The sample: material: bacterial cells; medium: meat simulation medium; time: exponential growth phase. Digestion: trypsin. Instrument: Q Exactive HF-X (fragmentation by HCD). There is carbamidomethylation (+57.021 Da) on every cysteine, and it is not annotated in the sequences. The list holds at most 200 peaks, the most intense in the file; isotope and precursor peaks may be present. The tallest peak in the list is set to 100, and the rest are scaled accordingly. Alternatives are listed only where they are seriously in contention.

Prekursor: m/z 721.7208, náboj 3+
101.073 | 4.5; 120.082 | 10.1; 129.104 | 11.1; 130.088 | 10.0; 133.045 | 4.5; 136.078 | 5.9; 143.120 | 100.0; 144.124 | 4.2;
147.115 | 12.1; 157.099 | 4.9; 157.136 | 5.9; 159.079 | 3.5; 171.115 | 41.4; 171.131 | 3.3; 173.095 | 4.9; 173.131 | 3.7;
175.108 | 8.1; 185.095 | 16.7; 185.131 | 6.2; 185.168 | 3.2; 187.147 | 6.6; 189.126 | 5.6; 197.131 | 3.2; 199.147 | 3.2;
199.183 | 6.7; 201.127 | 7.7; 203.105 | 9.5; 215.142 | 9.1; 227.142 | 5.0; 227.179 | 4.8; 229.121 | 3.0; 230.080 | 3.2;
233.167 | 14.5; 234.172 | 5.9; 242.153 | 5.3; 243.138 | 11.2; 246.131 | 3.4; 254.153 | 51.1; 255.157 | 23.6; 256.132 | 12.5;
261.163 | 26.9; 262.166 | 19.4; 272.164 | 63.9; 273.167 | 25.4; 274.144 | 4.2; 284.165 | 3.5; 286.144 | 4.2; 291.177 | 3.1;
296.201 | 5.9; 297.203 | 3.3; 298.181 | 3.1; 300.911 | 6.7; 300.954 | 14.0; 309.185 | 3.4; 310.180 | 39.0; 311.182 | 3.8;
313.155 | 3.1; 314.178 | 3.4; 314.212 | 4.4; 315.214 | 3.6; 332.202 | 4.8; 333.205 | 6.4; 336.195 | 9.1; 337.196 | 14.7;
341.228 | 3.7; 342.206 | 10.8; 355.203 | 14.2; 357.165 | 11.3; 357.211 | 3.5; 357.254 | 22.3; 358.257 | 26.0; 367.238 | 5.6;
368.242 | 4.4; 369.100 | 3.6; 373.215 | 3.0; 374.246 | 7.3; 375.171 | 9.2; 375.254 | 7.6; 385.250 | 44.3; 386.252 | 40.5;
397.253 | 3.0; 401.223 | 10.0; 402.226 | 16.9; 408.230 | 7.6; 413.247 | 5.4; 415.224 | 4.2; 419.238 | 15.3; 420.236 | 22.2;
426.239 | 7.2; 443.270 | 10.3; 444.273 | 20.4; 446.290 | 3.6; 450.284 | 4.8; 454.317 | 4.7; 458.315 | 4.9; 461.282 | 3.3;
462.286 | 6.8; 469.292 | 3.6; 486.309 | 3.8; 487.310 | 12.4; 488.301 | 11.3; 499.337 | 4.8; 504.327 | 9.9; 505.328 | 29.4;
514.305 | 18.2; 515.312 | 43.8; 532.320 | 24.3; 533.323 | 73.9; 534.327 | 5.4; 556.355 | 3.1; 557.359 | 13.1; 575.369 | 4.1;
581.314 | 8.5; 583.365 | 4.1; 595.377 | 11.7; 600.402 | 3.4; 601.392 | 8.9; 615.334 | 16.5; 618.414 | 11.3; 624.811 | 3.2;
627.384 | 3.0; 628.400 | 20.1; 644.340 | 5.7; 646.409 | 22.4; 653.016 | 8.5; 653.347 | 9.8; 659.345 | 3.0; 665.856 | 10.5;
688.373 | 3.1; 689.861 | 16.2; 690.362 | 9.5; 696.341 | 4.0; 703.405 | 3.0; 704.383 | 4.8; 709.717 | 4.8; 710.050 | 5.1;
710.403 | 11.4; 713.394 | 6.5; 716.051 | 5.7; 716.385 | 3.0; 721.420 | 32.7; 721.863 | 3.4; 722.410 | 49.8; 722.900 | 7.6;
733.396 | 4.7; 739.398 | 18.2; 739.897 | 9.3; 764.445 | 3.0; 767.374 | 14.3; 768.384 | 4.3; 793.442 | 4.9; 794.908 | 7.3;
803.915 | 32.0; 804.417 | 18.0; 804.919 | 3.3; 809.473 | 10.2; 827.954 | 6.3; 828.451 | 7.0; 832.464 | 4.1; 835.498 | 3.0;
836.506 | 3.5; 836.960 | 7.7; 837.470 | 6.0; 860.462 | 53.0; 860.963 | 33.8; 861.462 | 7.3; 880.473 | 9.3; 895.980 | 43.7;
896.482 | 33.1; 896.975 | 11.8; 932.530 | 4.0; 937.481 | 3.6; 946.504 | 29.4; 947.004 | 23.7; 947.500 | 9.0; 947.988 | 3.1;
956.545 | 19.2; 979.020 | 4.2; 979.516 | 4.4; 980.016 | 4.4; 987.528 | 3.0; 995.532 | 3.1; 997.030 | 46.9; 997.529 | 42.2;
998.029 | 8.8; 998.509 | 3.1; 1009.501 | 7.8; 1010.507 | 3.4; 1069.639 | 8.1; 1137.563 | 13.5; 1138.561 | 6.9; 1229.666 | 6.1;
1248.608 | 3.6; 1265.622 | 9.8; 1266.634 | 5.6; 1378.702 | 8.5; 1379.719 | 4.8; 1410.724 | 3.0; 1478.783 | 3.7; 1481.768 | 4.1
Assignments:
- 147.115: y1 +K
- 310.180: y2 +Y
- 581.314: y4 +RD
- 696.341: y5 +D
- 767.374: y6 +A
- 880.473: y7 +I
- 1009.501: y8 +E
- 1137.563: y9 +Q
- 1265.622: y10 +Q
- 1378.702: y11 +L
- 689.861: y11(2+)
- 739.398: y12(2+) +V
- 803.915: y13(2+) +E
- 860.462: y14(2+) +L
- 895.980: y15(2+) +A
- 946.504: y16(2+) +T
- 997.030: y17(2+) +T
- 171.115: b2 +GI
- 272.164: b3 +T
- 373.215: b4 +T
- 129.104: y1-H2O
- 130.088: y1-NH3
- 1248.608: y10-NH3
- 624.811: y10-NH3(2+)
- 794.908: y13-H2O(2+)
- 254.153: b3-H2O
- 355.203: b4-H2O
- 426.239: b5-H2O
- 143.120: a2
- 716.051: prec-NH3(3+)
- 157.136: AL-CO internal
- 173.095: TA internal
- 175.108: TT-CO internal
- 185.095: TT-H2O internal
- 185.131: AL internal
- 187.147: IT-CO internal
- 197.131: IT-H2O internal
- 201.127: EV-CO internal
- 203.105: TT internal
- 215.142: IT internal
- 229.121: EV internal
- 242.153: LQ internal
- 243.138: LE internal
- 256.132: TTA-H2O internal
- 274.144: TTA internal
- 342.206: LEV internal
- 413.247: ALEV internal
- 415.224: TALE internal
- 101.073: imm. Q
- 136.078: imm. Y
- 144.124: a2+i
- 273.167: b3+i
- 311.182: y2+i
- 690.362: y11(2+)+i
- 716.385: prec-NH3(3+)+i
- 739.897: y12(2+)+i
- 768.384: y6+i
- 804.417: y13(2+)+i
- 804.919: y13(2+)+2i
- 860.963: y14(2+)+i
- 861.462: y14(2+)+2i
- 896.482: y15(2+)+i
- 947.004: y16(2+)+i
- 947.500: y16(2+)+2i
- 997.529: y17(2+)+i
- 998.029: y17(2+)+2i
- 1010.507: y8+i
- 1138.561: y9+i
- 1266.634: y10+i
Proposed peptides:
1. GITTALEVLQQEIADRDYK: probable, 90%
Monoisotopic mass: 2162.1219 Da
Matched intensity: 46%
Bonds covered: 16 of 18
Protein match: Cytidylate kinase (cmk, A0AAW9K8D0)
Taxon: Carnobacterium maltaromaticum
Neutral mass: 2162.141 Da
Residues whose order the peaks leave open: G1-I2, R16-D17